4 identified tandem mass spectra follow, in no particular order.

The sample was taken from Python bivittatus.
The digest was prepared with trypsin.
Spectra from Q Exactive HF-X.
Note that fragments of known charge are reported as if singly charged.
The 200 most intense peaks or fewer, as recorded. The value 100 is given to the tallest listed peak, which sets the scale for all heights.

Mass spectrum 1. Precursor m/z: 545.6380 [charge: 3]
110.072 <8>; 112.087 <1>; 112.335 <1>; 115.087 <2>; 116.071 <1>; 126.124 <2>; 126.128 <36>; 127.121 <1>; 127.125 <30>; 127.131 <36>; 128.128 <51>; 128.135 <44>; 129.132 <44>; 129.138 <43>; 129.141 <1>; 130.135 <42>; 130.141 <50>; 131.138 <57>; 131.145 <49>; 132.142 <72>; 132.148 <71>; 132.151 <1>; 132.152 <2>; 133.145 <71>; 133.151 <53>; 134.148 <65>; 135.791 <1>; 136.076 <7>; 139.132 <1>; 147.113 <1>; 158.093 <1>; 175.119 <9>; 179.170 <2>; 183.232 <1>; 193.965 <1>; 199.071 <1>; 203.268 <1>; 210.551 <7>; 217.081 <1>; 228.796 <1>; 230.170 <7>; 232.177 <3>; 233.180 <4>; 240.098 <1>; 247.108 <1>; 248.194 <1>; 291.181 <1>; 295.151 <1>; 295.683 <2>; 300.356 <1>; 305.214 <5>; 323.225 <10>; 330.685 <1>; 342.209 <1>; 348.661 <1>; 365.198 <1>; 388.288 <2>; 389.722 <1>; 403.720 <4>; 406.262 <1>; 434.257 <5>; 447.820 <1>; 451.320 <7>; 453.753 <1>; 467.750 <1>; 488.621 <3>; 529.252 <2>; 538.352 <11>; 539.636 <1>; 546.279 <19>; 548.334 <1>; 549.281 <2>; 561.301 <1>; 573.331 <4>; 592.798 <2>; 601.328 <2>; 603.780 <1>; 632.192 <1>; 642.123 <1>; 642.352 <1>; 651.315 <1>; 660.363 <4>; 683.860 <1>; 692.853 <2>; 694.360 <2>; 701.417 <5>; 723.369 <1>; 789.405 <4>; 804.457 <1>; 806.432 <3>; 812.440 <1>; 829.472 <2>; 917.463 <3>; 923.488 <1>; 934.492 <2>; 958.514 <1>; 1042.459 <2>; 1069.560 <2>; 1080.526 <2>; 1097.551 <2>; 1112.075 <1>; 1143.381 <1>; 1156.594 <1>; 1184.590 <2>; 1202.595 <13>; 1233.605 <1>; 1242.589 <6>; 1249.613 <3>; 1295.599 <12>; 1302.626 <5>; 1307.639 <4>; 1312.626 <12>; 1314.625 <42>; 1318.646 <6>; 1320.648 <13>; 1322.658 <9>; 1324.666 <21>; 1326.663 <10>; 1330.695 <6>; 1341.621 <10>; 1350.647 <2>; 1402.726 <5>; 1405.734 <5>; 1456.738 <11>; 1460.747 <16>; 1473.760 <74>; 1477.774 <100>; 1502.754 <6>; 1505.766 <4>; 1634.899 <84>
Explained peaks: 451.320 -> y1 +K[TMTpro], 538.352 -> y2 +S, 701.417 -> y3 +Y, 829.472 -> y4 +Q, 958.514 -> y5 +E, 601.328 -> y7++ +RS, 434.257 -> b1 +[TMTpro]-E, 295.683 -> b2++ +R, 806.432 -> b4 +SE, 403.720 -> b4++, 934.492 -> b5 +Q, 467.750 -> b5++, 1097.551 -> b6 +Y, 549.281 -> b6++, 1184.590 -> b7 +S, 592.798 -> b7++, 342.209 -> y3-H2O++, 573.331 -> b2-NH3, 660.363 -> b3-NH3, 330.685 -> b3-NH3++, 789.405 -> b4-NH3, 917.463 -> b5-NH3, 1080.526 -> b6-NH3, 406.262 -> a1, 1069.560 -> a6, 1156.594 -> a7, 539.636 -> parent-H2O+++, 1634.899 -> parent, 112.087 -> imm(R-NH3), 136.076 -> imm(Y), 305.214 -> whole tag, 126.124 -> reporter ion, 126.128 -> reporter ion, 127.121 -> reporter ion, 127.125 -> reporter ion, 127.131 -> reporter ion, 128.128 -> reporter ion, 128.135 -> reporter ion, 129.132 -> reporter ion, 129.138 -> reporter ion, 129.141 -> reporter ion, 130.135 -> reporter ion, 130.141 -> reporter ion, 131.138 -> reporter ion, 131.145 -> reporter ion, 132.142 -> reporter ion, 132.148 -> reporter ion, 132.151 -> reporter ion, 132.152 -> reporter ion, 133.145 -> reporter ion, 133.151 -> reporter ion, 134.148 -> reporter ion
Best match: [TMTpro]-ERSEQYSK[TMTpro] (good, 90%)

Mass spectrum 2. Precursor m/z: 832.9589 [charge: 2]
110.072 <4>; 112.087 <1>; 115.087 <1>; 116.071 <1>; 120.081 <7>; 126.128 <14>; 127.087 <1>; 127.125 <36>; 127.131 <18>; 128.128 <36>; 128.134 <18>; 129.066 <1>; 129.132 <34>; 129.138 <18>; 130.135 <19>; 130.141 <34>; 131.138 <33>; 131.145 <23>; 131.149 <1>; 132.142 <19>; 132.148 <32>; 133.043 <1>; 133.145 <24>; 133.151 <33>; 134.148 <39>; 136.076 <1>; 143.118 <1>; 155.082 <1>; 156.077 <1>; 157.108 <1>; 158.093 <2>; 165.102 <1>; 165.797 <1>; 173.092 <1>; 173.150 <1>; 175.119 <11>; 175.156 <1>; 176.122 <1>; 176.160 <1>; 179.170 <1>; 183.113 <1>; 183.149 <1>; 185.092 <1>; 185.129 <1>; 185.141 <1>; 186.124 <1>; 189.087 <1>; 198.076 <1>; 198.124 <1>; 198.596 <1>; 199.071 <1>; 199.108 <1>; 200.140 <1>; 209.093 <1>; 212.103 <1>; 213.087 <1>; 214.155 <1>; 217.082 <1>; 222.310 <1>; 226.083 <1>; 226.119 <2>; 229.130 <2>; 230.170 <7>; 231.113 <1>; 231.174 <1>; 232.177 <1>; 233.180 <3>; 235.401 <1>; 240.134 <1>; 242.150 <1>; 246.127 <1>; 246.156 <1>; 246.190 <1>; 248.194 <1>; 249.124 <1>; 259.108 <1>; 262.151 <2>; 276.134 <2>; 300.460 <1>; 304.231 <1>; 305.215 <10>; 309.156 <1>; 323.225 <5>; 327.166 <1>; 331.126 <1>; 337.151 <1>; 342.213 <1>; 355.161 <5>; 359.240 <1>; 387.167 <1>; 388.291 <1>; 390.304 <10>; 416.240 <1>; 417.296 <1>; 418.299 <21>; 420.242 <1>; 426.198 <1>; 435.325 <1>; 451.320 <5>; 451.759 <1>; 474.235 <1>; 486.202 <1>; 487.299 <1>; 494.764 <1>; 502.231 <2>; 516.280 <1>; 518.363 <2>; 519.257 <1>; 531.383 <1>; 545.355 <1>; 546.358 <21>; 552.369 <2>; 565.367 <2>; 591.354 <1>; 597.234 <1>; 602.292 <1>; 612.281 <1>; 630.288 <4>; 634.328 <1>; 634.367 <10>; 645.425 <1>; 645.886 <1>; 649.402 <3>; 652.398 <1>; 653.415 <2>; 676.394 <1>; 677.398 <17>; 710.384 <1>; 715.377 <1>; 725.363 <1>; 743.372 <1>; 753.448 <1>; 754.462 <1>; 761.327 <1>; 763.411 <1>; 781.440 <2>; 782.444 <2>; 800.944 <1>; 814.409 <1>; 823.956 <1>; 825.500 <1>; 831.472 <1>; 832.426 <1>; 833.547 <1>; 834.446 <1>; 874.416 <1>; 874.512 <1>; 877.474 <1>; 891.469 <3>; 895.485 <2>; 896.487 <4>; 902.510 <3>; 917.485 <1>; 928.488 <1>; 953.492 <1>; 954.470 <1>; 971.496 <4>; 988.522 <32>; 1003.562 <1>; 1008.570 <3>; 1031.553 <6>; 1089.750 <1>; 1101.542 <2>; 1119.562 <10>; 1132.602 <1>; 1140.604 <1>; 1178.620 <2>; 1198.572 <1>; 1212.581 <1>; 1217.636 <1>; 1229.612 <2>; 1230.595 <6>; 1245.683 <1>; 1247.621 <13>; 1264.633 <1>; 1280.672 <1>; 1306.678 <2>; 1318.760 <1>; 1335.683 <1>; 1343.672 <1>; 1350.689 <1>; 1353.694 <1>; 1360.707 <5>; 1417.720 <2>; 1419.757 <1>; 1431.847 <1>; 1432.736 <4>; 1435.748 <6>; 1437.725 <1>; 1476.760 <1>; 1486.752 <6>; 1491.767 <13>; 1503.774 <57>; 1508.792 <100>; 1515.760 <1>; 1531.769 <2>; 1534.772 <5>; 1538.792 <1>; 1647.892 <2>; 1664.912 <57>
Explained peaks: 175.119 -> y1 +R, 246.156 -> y2 +A, 359.240 -> y3 +L, 487.299 -> y4 +Q, 634.367 -> y5 +F, 763.411 -> y6 +E, 891.469 -> y8 +GA, 988.522 -> y9 +P, 494.764 -> y9++, 1119.562 -> y10 +M, 1247.621 -> y11 +Q, 418.299 -> b1 +[TMTpro]-L, 546.358 -> b2 +Q, 677.398 -> b3 +M, 902.510 -> b6 +PGA, 1031.553 -> b7 +E, 1178.620 -> b8 +F, 1306.678 -> b9 +Q, 1419.757 -> b10 +L, 157.108 -> y1-H2O, 158.093 -> y1-NH3, 229.130 -> y2-NH3, 342.213 -> y3-NH3, 971.496 -> y9-NH3, 1101.542 -> y10-H2O, 1229.612 -> y11-H2O, 1230.595 -> y11-NH3, 390.304 -> a1, 518.363 -> a2, 649.402 -> a3, 874.512 -> a6, 1003.562 -> a7, 823.956 -> parent-H2O++, 1664.912 -> parent, 226.119 -> internal PGA, 355.161 -> internal PGAE, 502.231 -> internal PGAEF, 630.288 -> internal PGAEFQ, 112.087 -> imm(R-NH3), 120.081 -> imm(F), 305.215 -> whole tag, 126.128 -> reporter ion, 127.125 -> reporter ion, 127.131 -> reporter ion, 128.128 -> reporter ion, 128.134 -> reporter ion, 129.132 -> reporter ion, 129.138 -> reporter ion, 130.135 -> reporter ion, 130.141 -> reporter ion, 131.138 -> reporter ion, 131.145 -> reporter ion, 131.149 -> reporter ion, 132.142 -> reporter ion, 132.148 -> reporter ion, 133.145 -> reporter ion, 133.151 -> reporter ion, 134.148 -> reporter ion, 176.122 -> y1 iso1
Best match: [TMTpro]-LQMPGAEFQLAR (firm, 99%)

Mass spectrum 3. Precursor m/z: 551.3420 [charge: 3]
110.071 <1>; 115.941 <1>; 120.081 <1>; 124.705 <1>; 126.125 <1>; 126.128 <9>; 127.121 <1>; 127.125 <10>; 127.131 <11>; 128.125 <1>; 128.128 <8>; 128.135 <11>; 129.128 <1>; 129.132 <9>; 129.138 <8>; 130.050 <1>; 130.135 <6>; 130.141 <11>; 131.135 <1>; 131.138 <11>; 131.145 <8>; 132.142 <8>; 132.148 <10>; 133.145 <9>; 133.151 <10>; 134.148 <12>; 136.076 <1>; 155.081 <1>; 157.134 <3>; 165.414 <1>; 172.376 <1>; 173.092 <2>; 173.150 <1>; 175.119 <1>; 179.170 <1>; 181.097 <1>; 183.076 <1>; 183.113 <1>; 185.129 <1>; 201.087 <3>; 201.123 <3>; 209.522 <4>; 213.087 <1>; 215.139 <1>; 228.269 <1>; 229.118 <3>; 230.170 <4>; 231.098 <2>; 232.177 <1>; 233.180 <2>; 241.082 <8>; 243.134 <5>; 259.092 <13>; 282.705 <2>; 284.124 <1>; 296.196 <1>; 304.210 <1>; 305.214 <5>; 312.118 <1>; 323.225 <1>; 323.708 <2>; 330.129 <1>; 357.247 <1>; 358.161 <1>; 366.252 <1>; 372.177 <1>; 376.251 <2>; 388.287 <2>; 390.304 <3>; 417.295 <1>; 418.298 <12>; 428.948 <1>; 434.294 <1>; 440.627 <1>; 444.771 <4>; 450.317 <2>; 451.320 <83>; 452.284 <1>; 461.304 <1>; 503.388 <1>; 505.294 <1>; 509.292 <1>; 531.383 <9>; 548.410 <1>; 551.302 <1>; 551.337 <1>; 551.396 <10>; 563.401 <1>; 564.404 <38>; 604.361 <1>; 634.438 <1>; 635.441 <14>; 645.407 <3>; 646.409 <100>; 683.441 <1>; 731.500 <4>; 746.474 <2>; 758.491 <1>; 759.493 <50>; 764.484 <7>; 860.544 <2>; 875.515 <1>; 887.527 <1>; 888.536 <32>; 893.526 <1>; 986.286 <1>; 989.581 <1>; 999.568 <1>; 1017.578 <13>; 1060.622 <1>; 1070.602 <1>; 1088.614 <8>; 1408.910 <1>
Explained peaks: 451.320 -> y1 +K[TMTpro], 564.404 -> y2 +I, 282.705 -> y2++, 635.441 -> y3 +A, 764.484 -> y4 +E, 893.526 -> y5 +E, 418.298 -> b1 +[TMTpro]-L, 531.383 -> b2 +L, 646.409 -> b3 +D, 759.493 -> b4 +I, 888.536 -> b5 +E, 1017.578 -> b6 +E, 1088.614 -> b7 +A, 434.294 -> y1-NH3, 746.474 -> y4-H2O, 875.515 -> y5-H2O, 989.581 -> y6-NH3, 999.568 -> b6-H2O, 1070.602 -> b7-H2O, 390.304 -> a1, 503.388 -> a2, 731.500 -> a4, 860.544 -> a5, 1060.622 -> a7, 157.134 -> internal AI-CO, 173.092 -> internal EA-CO, 183.076 -> internal EA-H2O, 185.129 -> internal AI, 201.087 -> internal EA, 201.123 -> internal LD-CO, 215.139 -> internal IE-CO, 229.118 -> internal LD, 231.098 -> internal EE-CO, 241.082 -> internal EE-H2O, 243.134 -> internal IE, 259.092 -> internal EE, 312.118 -> internal EEA-H2O, 330.129 -> internal EEA, 358.161 -> internal DIE, 372.177 -> internal IEE, 305.214 -> whole tag, 126.125 -> reporter ion, 126.128 -> reporter ion, 127.121 -> reporter ion, 127.125 -> reporter ion, 127.131 -> reporter ion, 128.125 -> reporter ion, 128.128 -> reporter ion, 128.135 -> reporter ion, 129.128 -> reporter ion, 129.132 -> reporter ion, 129.138 -> reporter ion, 130.135 -> reporter ion, 130.141 -> reporter ion, 131.135 -> reporter ion, 131.138 -> reporter ion, 131.145 -> reporter ion, 132.142 -> reporter ion, 132.148 -> reporter ion, 133.145 -> reporter ion, 133.151 -> reporter ion, 134.148 -> reporter ion
Best match: [TMTpro]-LLDIEEAIK[TMTpro] (firm, 99%)

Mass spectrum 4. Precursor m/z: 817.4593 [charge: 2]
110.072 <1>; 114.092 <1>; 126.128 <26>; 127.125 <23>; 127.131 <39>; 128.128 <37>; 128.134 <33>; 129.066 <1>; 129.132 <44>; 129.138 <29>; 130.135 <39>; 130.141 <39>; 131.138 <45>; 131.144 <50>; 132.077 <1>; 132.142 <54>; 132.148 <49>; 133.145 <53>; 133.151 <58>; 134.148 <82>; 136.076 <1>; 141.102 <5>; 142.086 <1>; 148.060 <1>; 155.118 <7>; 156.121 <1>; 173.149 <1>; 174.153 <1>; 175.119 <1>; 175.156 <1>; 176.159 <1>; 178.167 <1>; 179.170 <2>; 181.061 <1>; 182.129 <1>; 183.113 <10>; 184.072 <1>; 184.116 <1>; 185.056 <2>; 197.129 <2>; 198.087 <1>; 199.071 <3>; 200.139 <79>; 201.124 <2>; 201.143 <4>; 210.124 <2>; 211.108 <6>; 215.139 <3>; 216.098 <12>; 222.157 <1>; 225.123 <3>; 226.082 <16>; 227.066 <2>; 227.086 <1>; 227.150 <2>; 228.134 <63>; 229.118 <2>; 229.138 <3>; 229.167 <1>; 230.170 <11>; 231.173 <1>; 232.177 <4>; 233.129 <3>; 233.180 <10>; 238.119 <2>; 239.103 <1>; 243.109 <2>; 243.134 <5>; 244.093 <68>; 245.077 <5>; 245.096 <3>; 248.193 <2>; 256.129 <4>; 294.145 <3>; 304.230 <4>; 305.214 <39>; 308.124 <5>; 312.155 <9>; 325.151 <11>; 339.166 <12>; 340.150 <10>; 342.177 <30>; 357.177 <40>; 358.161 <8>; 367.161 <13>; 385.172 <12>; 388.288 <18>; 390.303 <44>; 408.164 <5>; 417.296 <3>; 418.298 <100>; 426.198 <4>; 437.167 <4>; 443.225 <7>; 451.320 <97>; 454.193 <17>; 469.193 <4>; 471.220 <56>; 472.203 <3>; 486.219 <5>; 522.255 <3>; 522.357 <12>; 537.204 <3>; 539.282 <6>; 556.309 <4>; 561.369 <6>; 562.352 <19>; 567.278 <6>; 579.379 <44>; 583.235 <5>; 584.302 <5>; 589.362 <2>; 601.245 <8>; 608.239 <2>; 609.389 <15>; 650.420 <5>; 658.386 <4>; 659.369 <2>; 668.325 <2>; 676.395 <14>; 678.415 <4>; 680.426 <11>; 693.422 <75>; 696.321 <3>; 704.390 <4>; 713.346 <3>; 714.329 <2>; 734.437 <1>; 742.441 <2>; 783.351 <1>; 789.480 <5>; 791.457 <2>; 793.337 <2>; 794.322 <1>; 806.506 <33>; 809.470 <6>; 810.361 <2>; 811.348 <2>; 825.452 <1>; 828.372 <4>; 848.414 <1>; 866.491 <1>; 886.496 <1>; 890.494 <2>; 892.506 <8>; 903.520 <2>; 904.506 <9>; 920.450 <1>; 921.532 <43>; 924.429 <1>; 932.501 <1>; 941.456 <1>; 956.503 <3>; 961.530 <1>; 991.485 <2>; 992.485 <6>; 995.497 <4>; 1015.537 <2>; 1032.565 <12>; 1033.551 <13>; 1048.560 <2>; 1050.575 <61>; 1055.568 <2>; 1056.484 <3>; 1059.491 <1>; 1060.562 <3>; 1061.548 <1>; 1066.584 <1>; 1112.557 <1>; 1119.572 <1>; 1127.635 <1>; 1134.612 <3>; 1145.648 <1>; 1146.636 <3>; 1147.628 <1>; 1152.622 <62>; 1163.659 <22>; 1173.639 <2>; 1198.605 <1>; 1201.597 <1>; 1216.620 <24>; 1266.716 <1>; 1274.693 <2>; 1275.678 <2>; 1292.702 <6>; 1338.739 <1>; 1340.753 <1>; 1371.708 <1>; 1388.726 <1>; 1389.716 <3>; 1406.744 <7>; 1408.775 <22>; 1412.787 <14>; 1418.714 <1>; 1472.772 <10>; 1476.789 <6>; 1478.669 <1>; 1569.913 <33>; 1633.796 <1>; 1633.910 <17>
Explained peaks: 451.320 -> y1 +K[TMTpro], 522.357 -> y2 +A, 609.389 -> y3 +S, 680.426 -> y4 +A, 809.470 -> y5 +E, 956.503 -> y6 +M[Oxidation], 1119.572 -> y7 +Y, 1216.620 -> y8 +P, 418.298 -> b1 +[TMTpro]-I, 678.415 -> b3 +PY, 825.452 -> b4 +M[Oxidation], 1112.557 -> b7 +EAS, 791.457 -> y5-H2O, 892.506 -> y6-CH4SO, 1055.568 -> y7-CH4SO, 1152.622 -> y8-CH4SO, 1198.605 -> y8-H2O, 890.494 -> b5-CH4SO, 961.530 -> b6-CH4SO, 1048.560 -> b7-CH4SO, 390.303 -> a1, 650.420 -> a3, 1633.910 -> parent, 537.204 -> internal PYM[Oxidation]E, 608.239 -> internal PYM[Oxidation]EA, 136.076 -> imm(Y), 305.214 -> whole tag, 126.128 -> reporter ion, 127.125 -> reporter ion, 127.131 -> reporter ion, 128.128 -> reporter ion, 128.134 -> reporter ion, 129.132 -> reporter ion, 129.138 -> reporter ion, 130.135 -> reporter ion, 130.141 -> reporter ion, 131.138 -> reporter ion, 131.144 -> reporter ion, 132.142 -> reporter ion, 132.148 -> reporter ion, 133.145 -> reporter ion, 133.151 -> reporter ion, 134.148 -> reporter ion
Best match: [TMTpro]-IPYM[Oxidation]EASAK[TMTpro] (firm, 99%)